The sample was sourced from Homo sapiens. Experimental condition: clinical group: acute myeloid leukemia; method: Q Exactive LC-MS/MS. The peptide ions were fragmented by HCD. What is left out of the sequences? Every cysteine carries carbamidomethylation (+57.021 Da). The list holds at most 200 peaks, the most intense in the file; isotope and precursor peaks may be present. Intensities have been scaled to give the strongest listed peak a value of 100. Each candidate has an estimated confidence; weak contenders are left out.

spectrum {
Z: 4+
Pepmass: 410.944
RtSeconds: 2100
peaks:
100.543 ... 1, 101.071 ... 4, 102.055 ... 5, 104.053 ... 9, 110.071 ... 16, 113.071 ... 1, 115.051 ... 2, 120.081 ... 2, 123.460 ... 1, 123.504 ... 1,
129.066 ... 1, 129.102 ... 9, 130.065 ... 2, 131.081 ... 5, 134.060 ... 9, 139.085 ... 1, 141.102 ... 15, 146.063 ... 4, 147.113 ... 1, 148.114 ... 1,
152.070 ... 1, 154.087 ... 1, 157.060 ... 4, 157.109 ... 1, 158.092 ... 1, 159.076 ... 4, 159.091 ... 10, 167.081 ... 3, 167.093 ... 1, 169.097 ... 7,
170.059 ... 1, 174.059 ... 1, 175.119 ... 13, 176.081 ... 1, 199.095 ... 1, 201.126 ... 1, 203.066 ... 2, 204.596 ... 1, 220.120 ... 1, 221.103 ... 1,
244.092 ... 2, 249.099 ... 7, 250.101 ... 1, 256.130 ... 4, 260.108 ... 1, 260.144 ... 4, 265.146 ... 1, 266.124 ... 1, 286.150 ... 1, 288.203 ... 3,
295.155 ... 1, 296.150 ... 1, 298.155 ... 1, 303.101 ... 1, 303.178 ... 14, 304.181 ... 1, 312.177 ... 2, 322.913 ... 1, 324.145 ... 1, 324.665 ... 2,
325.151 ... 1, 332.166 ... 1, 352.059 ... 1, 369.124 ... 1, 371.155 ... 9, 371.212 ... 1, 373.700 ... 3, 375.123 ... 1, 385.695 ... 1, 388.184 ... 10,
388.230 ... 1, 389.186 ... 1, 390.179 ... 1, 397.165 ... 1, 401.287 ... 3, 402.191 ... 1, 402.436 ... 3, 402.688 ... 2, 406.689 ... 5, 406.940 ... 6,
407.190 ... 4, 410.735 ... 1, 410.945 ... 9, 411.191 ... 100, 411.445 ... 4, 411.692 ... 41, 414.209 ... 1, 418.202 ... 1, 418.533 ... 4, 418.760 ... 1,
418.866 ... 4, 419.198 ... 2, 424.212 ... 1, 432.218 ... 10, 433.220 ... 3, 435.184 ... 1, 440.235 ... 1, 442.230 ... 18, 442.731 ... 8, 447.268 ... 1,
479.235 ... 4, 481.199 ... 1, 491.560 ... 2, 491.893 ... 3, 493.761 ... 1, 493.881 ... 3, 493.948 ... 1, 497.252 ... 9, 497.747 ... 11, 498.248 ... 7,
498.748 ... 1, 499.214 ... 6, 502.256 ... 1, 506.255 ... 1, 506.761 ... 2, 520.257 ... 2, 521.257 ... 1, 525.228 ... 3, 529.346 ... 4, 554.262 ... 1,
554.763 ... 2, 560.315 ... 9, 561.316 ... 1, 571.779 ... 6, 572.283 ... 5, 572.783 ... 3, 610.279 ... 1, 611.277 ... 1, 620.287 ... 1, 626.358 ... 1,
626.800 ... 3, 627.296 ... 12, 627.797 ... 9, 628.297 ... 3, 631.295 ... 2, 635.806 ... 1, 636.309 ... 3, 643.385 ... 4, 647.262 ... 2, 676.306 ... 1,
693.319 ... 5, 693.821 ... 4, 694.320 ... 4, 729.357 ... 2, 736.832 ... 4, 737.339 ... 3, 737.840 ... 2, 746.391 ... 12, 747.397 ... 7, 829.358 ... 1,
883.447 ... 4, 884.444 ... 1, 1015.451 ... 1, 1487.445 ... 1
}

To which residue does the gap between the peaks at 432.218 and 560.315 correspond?
The gap amounts to 128.097; the matching residue is lysine (K) at residue mass 128.095.

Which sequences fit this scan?
PASDQMQHWKEQR (very strong)

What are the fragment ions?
[(101.071, "immonium Q"), (102.055, "immonium E"), (104.053, "immonium M"), (110.071, "immonium H"), (131.081, "int AS-CO"), (141.102, "a2"), (157.109, "y1-H2O"), (158.092, "y1-NH3"), (159.076, "int AS"), (159.091, "immonium W"), (169.097, "b2"), (175.119, "y1"), (203.066, "int SD"), (244.092, "int DQ"), (256.130, "b3"), (260.108, "int QM"), (266.124, "int QH"), (286.150, "y2-NH3"), (295.155, "y6+++"), (296.150, "int HW-CO"), (303.178, "y2"), (304.181, "y2 13C"), (324.145, "int HW"), (371.155, "b4"), (373.700, "y5++"), (397.165, "int MQH"), (406.689, "precursor-NH3++++"), (406.940, "precursor-NH3++++ 13C"), (407.190, "precursor-NH3++++ 13C2"), (410.945, "precursor++++"), (414.209, "y3-H2O"), (424.212, "y9+++"), (432.218, "y3"), (433.220, "y3 13C"), (442.230, "y6++"), (442.731, "y6++ 13C"), (481.199, "b5-H2O"), (491.560, "y11+++"), (497.252, "y7-H2O++"), (497.747, "y7-NH3++"), (498.248, "y7-NH3++ 13C"), (498.748, "y7-NH3++ 13C2"), (499.214, "b5"), (506.255, "y7++"), (560.315, "y4"), (561.316, "y4 13C"), (571.779, "y8++"), (572.283, "int WKEQ"), (626.800, "y9-H2O++"), (627.296, "y9-NH3++"), (627.797, "y9-NH3++ 13C"), (628.297, "y9-NH3++ 13C2"), (635.806, "y9++"), (693.319, "y10++"), (693.821, "y10++ 13C"), (694.320, "y10++ 13C2"), (729.357, "y5-NH3"), (736.832, "y11++"), (737.339, "y11++ 13C"), (737.840, "y11++ 13C2"), (746.391, "y5"), (747.397, "y5 13C"), (883.447, "y6"), (884.444, "y6 13C")]

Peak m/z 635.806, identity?
m/z 635.806 is labelled y9++, which refers to the last 9 residues (QMQHWKEQR), charge 2+.

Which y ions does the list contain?
y1, y2, y3, y4, y5, y6, y7, y8, y9, y10 and y11.

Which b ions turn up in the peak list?
b2, b3, b4 and b5.

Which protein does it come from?
Catalase (CAT, P04040), residues 7 to 19.